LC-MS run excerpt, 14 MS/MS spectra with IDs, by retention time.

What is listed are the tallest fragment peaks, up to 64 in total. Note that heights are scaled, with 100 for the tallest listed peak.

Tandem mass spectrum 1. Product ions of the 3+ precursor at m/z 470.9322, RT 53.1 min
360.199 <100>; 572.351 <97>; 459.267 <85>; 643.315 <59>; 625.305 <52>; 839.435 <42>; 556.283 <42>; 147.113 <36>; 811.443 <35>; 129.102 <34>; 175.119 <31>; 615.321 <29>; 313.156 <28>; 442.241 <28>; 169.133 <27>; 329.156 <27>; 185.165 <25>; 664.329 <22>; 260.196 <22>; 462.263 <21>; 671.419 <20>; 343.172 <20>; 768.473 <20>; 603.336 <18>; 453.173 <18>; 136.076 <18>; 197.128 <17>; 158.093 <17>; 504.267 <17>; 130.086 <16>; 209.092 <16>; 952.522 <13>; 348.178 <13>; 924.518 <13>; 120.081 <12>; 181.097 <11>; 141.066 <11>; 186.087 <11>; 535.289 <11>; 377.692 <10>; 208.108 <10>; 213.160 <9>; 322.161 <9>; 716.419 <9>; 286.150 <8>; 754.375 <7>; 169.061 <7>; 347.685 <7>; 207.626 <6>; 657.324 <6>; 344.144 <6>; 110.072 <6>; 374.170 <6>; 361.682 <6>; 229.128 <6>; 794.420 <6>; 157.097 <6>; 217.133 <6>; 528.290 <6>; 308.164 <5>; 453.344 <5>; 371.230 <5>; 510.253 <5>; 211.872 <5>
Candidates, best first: {"RGDINSPVLVGGAR": "99%"}
Modifications: none
Calculated mass: 1409.7739 Da
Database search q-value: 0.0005
Assigned peaks:
mz,ion
175.119,y1
360.199,y4
459.267,y5
572.351,y6
671.419,y7
768.473,y8
329.156,b3
442.241,b4
556.283,b5
643.315,b6
322.161,b6++
839.435,b8
952.522,b9
158.093,y1-NH3
229.128,y2-NH3
286.150,y3-NH3
343.172,y4-NH3
625.305,b6-H2O
313.156,b6-H2O++
361.682,b7-H2O++
528.290,a5
615.321,a6
811.443,a8
924.518,a9
129.102,int VG-CO
157.097,int VG
169.133,int PV-CO
185.165,int VL-CO
186.087,int GGA
197.128,int PV
213.160,int VL

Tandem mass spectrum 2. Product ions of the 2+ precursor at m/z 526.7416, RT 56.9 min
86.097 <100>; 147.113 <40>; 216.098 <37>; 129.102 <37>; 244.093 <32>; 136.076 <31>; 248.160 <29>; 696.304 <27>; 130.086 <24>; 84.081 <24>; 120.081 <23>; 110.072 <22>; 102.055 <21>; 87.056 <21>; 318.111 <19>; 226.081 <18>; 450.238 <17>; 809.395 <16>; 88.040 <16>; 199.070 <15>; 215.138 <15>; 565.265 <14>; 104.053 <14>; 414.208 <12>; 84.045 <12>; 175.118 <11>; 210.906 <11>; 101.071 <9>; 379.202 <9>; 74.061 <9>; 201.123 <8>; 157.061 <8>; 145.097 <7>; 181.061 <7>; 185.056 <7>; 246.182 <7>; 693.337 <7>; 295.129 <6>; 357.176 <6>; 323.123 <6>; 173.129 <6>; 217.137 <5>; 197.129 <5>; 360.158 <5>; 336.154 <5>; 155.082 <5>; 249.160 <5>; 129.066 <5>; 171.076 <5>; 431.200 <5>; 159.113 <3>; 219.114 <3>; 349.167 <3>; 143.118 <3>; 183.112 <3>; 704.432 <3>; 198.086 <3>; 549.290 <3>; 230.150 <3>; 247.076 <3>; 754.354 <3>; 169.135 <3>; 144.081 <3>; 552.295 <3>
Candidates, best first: {"NEIMDAMTK": "99%"}
Modifications: none
Calculated mass: 1051.4678 Da
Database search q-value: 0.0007
Assigned peaks:
mz,ion
147.113,y1
248.160,y2
379.202,y3
450.238,y4
565.265,y5
696.304,y6
809.395,y7
244.093,b2
357.176,b3
129.102,y1-H2O
130.086,y1-NH3
230.150,y2-H2O
226.081,b2-H2O
87.056,a1
216.098,a2
247.076,int MD
318.111,int MDA
360.158,int IMD
431.200,int IMDA
74.061,T immonium
84.045,E-H2O immonium
84.081,K-NH3 immonium
86.097,L/I immonium
88.040,D immonium
102.055,E immonium
104.053,M immonium
249.160,y2 isotope

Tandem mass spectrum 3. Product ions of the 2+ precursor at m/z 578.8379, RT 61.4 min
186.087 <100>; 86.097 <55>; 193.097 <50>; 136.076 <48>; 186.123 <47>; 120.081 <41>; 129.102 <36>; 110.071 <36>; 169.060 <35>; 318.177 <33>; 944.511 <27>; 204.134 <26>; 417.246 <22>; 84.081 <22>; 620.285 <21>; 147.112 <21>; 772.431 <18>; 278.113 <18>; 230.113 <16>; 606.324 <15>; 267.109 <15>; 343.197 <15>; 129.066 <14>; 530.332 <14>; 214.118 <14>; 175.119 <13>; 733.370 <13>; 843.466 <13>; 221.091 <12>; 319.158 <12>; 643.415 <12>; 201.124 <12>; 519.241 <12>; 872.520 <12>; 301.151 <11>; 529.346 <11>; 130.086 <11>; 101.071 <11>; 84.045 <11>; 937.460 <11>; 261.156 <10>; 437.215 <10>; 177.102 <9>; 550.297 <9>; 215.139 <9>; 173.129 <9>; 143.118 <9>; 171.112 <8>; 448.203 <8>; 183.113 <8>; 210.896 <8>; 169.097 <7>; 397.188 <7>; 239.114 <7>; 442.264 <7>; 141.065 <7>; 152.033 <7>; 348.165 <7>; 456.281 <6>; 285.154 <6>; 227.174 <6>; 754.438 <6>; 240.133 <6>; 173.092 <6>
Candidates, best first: {"GQVTQLLVNGK": "99%"}
Modifications: none
Calculated mass: 1155.6612 Da
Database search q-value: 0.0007
Assigned peaks:
mz,ion
147.112,y1
204.134,y2
318.177,y3
417.246,y4
530.332,y5
643.415,y6
872.520,y8
186.087,b2
285.154,b3
129.102,y1-H2O
130.086,y1-NH3
186.123,y2-H2O
301.151,y3-NH3
169.060,b2-NH3
343.197,int TQL
442.264,int VTQL
456.281,int TQLL
84.045,Q-NH3 immonium
84.081,K-NH3 immonium
86.097,L/I immonium
101.071,Q immonium
Probable second peptide in the scan: GYGFITAEDGK [z=2] - b2 221.091, b3 278.113, y3 319.158, y4 448.203, y5 519.241, y6 620.285, y7 733.370, y9 937.460

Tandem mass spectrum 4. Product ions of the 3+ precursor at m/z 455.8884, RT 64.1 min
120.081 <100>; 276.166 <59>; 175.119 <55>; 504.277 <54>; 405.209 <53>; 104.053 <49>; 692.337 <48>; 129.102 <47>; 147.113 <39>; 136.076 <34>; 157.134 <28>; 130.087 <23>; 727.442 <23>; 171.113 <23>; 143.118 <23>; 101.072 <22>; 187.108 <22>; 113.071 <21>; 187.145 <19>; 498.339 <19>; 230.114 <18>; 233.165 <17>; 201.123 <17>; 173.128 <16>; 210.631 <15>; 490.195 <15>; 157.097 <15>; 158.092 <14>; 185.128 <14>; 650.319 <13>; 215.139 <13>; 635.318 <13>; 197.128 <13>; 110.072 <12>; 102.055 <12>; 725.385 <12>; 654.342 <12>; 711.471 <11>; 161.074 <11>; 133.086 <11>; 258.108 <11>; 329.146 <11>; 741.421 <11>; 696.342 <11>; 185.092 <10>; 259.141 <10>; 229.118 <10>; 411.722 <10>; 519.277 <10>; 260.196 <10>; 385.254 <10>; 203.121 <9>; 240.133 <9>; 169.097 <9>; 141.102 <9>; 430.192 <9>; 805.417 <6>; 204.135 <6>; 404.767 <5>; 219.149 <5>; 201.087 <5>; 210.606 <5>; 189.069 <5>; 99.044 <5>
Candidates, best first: {"MTQEALGMVETR": "99%"}
Modifications: none
Calculated mass: 1364.6428 Da
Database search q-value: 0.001
Assigned peaks:
mz,ion
175.119,y1
276.166,y2
405.209,y3
504.277,y4
635.318,y5
692.337,y6
805.417,y7
490.195,b4
158.092,y1-NH3
259.141,y2-NH3
329.146,int QEA
430.192,int TQEA
101.072,Q immonium
102.055,E immonium
104.053,M immonium

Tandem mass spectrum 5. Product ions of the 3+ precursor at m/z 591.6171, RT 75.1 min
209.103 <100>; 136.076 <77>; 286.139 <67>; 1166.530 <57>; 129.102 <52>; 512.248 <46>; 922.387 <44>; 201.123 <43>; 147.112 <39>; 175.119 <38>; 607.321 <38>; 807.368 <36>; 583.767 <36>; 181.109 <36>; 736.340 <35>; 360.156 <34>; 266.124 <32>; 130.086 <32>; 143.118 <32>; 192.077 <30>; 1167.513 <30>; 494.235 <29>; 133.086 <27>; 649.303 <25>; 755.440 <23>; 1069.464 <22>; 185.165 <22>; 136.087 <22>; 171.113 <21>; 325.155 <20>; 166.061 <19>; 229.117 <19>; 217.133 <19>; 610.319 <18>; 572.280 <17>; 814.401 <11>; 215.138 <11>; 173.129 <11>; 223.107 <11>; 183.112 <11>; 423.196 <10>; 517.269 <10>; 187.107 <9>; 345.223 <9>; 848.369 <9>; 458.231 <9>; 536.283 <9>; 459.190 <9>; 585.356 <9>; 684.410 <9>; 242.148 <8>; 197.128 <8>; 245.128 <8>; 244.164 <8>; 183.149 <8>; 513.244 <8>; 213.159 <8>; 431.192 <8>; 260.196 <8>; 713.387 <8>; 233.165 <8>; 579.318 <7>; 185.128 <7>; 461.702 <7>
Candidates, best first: {"AHGIDLPFDASHSYSR": "99%"}
Modifications: none
Calculated mass: 1771.8278 Da
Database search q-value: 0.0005
Assigned peaks:
mz,ion
175.119,y1
512.248,y4
649.303,y5
325.155,y5++
736.340,y6
807.368,y7
922.387,y8
461.702,y8++
1069.464,y9
1166.530,y10
583.767,y10++
209.103,b2
266.124,b3
494.235,b5
607.321,b6
245.128,y2-NH3
360.156,y6-NH3++
181.109,a2
579.318,a6
143.118,int GI-CO
171.113,int GI
201.123,int ID-CO
229.117,int ID
286.139,int GID
423.196,int HGID
431.192,int PFDA
136.076,Y immonium
513.244,y4 isotope

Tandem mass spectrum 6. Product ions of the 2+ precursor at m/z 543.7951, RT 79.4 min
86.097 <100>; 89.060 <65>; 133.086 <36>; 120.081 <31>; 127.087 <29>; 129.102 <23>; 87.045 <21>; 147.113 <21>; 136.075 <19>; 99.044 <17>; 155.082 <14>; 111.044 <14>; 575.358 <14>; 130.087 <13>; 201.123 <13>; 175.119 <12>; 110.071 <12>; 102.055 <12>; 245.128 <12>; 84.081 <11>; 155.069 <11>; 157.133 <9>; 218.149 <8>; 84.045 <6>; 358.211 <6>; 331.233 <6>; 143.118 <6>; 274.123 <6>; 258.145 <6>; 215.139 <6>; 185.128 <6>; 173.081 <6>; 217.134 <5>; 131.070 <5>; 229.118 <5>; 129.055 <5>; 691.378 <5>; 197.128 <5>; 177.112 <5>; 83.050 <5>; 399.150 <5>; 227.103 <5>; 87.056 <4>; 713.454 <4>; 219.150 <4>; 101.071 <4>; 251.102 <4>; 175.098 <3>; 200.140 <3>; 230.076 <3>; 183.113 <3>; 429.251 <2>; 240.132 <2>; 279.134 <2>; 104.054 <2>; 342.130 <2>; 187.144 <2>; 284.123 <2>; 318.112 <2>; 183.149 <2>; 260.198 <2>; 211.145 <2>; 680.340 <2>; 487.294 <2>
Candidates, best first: {"GPEDIPFIAK": "99%"}
Modifications: none
Calculated mass: 1085.5757 Da
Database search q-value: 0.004
Assigned peaks:
mz,ion
147.113,y1
218.149,y2
331.233,y3
575.358,y5
155.082,b2
284.123,b3
399.150,b4
129.102,y1-H2O
130.087,y1-NH3
200.140,y2-H2O
201.123,y2-NH3
127.087,a2
342.130,int PED
358.211,int IPF
429.251,int PFIA
84.045,E-H2O immonium
84.081,K-NH3 immonium
86.097,L/I immonium
102.055,E immonium
120.081,F immonium

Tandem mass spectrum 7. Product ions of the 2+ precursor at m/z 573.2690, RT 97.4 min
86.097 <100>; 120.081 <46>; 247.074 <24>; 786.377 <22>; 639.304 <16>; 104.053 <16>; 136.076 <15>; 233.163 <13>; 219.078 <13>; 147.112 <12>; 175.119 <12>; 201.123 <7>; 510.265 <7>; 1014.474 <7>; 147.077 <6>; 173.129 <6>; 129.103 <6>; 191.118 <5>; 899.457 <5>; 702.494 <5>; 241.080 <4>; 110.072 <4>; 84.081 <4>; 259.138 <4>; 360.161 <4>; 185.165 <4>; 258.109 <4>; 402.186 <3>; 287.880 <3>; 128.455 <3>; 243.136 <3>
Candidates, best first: {"MDIFESFTR": "99%"}
Modifications: none
Calculated mass: 1144.5223 Da
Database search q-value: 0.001
Assigned peaks:
mz,ion
175.119,y1
510.265,y4
639.304,y5
786.377,y6
899.457,y7
1014.474,y8
247.074,b2
360.161,b3
259.138,y2-NH3
219.078,a2
86.097,L/I immonium
104.053,M immonium
120.081,F immonium

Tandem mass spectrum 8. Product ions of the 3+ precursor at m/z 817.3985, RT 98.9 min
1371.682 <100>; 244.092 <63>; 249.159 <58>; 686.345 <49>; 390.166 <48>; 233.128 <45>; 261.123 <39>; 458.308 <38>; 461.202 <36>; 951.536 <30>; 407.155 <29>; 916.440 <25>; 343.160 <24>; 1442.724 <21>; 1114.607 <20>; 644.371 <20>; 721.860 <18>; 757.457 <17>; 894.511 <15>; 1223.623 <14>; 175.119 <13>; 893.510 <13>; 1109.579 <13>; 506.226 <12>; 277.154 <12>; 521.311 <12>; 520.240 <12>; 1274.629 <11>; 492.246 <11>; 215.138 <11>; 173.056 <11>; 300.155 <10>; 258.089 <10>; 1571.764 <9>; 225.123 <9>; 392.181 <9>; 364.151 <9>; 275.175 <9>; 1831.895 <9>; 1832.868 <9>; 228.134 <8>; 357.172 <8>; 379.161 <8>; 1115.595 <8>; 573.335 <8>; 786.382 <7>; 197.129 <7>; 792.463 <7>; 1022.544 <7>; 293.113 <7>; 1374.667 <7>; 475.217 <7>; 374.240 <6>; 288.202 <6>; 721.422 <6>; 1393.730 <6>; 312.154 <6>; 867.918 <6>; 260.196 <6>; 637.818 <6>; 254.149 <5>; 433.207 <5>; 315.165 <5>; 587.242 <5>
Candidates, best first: {"YIDGAVPYEAPC(cam)YGHLADAVIR": "99%"}
Modifications: carbamidomethylation on C12
Calculated mass: 2449.1736 Da
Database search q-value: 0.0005
Assigned peaks:
mz,ion
175.119,y1
288.202,y2
458.308,y4
573.335,y5
644.371,y6
757.457,y7
894.511,y8
951.536,y9
1114.607,y10
1274.629,y11
637.818,y11++
1371.682,y12
686.345,y12++
1442.724,y13
721.860,y13++
1571.764,y14
786.382,y14++
867.918,y15++
916.440,y16++
277.154,b2
392.181,b3
520.240,b5
249.159,a2
492.246,a5
173.056,int DG
197.129,int VP
228.134,int GAV
233.128,int PY-CO
244.092,int DGA
258.089,int PC(cam)
261.123,int PY
293.113,int YE
300.155,int LAD
343.160,int DGAV
357.172,int IDGA
364.151,int YEA
390.166,int PYE
461.202,int PYEA
1115.595,y10 isotope

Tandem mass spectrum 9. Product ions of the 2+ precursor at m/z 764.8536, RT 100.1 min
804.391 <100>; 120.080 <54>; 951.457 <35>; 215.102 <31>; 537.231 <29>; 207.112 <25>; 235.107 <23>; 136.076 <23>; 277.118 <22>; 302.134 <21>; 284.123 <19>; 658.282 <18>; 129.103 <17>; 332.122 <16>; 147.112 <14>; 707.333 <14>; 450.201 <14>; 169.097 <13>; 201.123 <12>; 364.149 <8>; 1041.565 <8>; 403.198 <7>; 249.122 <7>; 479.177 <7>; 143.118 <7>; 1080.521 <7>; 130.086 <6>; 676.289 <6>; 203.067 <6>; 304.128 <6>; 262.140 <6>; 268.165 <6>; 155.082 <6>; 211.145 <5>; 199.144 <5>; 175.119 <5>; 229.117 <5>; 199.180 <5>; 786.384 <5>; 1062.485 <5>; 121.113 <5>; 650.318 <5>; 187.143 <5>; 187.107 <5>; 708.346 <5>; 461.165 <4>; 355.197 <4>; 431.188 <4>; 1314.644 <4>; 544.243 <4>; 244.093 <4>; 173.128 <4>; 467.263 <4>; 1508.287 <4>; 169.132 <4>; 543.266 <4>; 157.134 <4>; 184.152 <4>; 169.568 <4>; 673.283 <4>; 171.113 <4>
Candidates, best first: {"VDSFEFPGLSGMDK": "99%"}
Modifications: none
Calculated mass: 1527.6915 Da
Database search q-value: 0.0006
Assigned peaks:
mz,ion
147.112,y1
262.140,y2
450.201,y4
537.231,y5
650.318,y6
707.333,y7
804.391,y8
951.457,y9
215.102,b2
302.134,b3
129.103,y1-H2O
130.086,y1-NH3
786.384,y8-H2O
1062.485,y10-H2O
284.123,b3-H2O
431.188,b4-H2O
187.107,a2
143.118,int GL-CO
155.082,int PG
171.113,int GL
173.128,int LS-CO
201.123,int LS
203.067,int DS
207.112,int SF-CO
235.107,int SF
249.122,int FE-CO
268.165,int PGL
277.118,int FE
355.197,int PGLS
364.149,int SFE
479.177,int DSFE
543.266,int PGLSGM
120.080,F immonium
708.346,y7 isotope

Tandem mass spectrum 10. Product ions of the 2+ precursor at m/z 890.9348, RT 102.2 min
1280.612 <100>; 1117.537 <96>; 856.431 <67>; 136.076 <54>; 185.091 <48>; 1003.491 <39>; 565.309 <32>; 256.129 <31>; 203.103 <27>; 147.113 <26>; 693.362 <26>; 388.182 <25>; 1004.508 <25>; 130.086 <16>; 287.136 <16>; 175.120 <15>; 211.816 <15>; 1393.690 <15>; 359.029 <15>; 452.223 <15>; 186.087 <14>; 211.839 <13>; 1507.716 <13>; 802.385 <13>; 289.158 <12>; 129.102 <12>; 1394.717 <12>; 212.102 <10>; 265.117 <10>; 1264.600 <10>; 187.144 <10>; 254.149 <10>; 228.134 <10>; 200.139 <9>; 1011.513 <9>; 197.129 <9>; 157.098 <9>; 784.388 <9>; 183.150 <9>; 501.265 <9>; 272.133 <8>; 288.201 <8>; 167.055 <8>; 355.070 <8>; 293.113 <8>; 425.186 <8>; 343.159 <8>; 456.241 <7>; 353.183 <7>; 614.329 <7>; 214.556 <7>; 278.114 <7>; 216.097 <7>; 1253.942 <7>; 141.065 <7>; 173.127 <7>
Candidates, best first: {"TTANLYNFYQLYNR": "99%"}
Modifications: none
Calculated mass: 1779.8580 Da
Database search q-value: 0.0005
Assigned peaks:
mz,ion
175.120,y1
289.158,y2
452.223,y3
565.309,y4
693.362,y5
856.431,y6
1003.491,y7
1117.537,y8
1280.612,y9
1393.690,y10
1507.716,y11
203.103,b2
388.182,b4
501.265,b5
272.133,y2-NH3
185.091,b2-H2O
256.129,b3-H2O
186.087,int AN
200.139,int NL-CO
228.134,int NL
278.114,int YN
287.136,int TAN
425.186,int YNF
136.076,Y immonium
1004.508,y7 isotope

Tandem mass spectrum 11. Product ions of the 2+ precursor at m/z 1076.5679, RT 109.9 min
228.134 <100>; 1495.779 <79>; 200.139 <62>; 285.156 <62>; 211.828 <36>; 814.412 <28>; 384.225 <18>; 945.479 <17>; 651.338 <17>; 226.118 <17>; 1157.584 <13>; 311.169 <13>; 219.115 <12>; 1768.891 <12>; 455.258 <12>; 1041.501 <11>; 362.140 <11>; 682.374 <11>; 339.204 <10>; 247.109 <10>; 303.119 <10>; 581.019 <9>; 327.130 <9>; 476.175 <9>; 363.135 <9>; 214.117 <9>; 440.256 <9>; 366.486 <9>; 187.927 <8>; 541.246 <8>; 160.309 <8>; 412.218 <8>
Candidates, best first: {"NIGVATTPQLTEIYQNYVK": "90%"}
Modifications: none
Calculated mass: 2151.1212 Da
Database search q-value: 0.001
Assigned peaks:
mz,ion
651.338,y5
814.412,y6
1157.584,y9
1495.779,y12
1768.891,y15
228.134,b2
285.156,b3
384.225,b4
455.258,b5
200.139,a2
226.118,int PQ
339.204,int PQL
440.256,int TPQL
682.374,int PQLTEI

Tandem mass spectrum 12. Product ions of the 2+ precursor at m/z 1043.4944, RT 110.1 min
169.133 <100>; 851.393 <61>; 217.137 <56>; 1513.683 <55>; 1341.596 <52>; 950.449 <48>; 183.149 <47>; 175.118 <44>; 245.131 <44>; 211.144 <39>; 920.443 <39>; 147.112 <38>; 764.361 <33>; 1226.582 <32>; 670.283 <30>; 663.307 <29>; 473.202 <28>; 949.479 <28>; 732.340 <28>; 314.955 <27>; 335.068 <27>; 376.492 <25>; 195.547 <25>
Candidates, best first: {"LMAGSITADEFVSTMQDAAK": "90%"}
Modifications: none
Calculated mass: 2084.9758 Da
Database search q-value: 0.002
Assigned peaks:
mz,ion
147.112,y1
663.307,y6
764.361,y7
851.393,y8
950.449,y9
1226.582,y11
1341.596,y12
1513.683,y14
245.131,b2
217.137,a2

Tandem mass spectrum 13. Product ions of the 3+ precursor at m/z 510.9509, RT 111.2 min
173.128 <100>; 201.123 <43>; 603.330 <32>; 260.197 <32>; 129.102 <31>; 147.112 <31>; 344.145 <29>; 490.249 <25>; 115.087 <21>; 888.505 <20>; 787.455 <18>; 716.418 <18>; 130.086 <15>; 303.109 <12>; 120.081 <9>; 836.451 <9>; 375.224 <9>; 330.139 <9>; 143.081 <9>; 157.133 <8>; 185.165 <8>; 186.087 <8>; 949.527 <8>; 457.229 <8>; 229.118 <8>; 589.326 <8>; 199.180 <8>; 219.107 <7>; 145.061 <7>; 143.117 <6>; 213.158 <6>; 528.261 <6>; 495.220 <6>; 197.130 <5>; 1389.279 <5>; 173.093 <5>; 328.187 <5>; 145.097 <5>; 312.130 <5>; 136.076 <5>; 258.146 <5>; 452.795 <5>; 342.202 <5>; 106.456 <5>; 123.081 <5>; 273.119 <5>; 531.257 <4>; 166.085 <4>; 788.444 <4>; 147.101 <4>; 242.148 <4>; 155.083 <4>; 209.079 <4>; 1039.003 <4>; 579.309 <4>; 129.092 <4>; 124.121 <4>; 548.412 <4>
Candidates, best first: {"TVGSGQITAILDDIK": "99%"}
Modifications: none
Calculated mass: 1529.8301 Da
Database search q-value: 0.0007
Assigned peaks:
mz,ion
147.112,y1
260.197,y2
375.224,y3
490.249,y4
603.330,y5
716.418,y6
787.455,y7
888.505,y8
201.123,b2
258.146,b3
129.102,y1-H2O
130.086,y1-NH3
173.128,a2
145.061,int GS
145.097,int TA-CO
155.083,int TA-H2O
173.093,int TA
186.087,int GQ
229.118,int LD
242.148,int QI
273.119,int SGQ
330.139,int GSGQ
342.202,int ILD
344.145,int LDD
457.229,int ILDD

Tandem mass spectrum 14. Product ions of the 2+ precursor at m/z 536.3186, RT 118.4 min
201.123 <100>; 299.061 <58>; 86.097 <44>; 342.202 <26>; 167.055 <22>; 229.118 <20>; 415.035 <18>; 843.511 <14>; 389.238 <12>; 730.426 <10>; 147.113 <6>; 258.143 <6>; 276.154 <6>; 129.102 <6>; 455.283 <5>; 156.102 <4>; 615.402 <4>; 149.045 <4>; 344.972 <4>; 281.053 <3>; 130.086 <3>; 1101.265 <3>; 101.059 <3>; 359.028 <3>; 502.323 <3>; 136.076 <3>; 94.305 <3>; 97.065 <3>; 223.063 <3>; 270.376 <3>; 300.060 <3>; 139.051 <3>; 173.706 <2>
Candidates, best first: {"DILDLLLEK": "99%"}
Modifications: none
Calculated mass: 1070.6223 Da
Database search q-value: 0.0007
Assigned peaks:
mz,ion
147.113,y1
276.154,y2
389.238,y3
502.323,y4
615.402,y5
730.426,y6
843.511,y7
229.118,b2
342.202,b3
129.102,y1-H2O
130.086,y1-NH3
258.143,y2-H2O
201.123,a2
455.283,int ILDL
86.097,L/I immonium

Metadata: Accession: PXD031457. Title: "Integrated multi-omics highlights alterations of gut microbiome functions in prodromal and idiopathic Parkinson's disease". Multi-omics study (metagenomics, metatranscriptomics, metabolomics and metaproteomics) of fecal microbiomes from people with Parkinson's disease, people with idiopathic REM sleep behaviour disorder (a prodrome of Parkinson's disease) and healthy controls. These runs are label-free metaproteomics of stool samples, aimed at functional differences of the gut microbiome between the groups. The sample: organism: human gut metagenome; material: feces. Proteolysis was carried out with trypsin. Run on Q Exactive HF.